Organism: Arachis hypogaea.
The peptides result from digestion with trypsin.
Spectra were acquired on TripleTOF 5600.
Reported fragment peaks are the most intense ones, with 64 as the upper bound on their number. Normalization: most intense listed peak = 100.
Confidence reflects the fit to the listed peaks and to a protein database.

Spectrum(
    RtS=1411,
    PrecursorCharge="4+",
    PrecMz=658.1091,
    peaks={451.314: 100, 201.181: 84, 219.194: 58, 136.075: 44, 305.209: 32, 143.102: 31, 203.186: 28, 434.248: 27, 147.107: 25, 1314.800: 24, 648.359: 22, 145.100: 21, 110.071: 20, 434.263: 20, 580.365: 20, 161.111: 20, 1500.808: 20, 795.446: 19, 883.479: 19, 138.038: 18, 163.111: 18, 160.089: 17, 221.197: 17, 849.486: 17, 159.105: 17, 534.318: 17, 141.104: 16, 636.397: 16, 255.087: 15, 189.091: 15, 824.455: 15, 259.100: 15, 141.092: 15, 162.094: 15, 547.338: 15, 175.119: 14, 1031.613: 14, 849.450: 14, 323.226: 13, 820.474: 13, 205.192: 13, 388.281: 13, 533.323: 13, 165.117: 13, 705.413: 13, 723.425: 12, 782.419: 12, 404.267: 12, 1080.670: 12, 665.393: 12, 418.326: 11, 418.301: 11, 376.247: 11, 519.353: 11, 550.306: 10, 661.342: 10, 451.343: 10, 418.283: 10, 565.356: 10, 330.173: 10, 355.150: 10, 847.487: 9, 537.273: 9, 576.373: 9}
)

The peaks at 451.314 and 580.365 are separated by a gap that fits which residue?
Delta = 129.051; match: glutamate (E) (residue mass 129.043).

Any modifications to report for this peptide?
Yes. What should be reported: an iTRAQ 8-plex tag on the N-terminus, deamidation on N2, an iTRAQ 8-plex tag on K4 and an iTRAQ 8-plex tag on K14.

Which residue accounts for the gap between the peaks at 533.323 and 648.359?
The match is aspartate (D): gap 115.036, residue mass 115.027.

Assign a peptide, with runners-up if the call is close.
#1 [+304.2054]-LN[+0.9840]DK[+304.2054]YQEFVTDSEK[+304.2054] - 0.98

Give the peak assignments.
| m/z | ion |
|---|---|
| 136.075 | immonium Y |
| 418.301 | b1 |
| 451.314 | y1 |
| 533.323 | b2 |
| 580.365 | y2 |
| 648.359 | b3 |
| 782.419 | y4 |
| 824.455 | b8^2 |
| 883.479 | y5 |
| 1080.670 | b4 |
| 1500.808 | b7 |

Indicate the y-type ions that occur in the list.
y1, y2, y4 and y5.

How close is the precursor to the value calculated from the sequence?
The deviation from the calculated m/z of 658.1085 is +0.8 ppm.

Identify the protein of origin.
Uncharacterized protein (Ahy_A07g037359, A0A445CIH8), residues 647 to 660.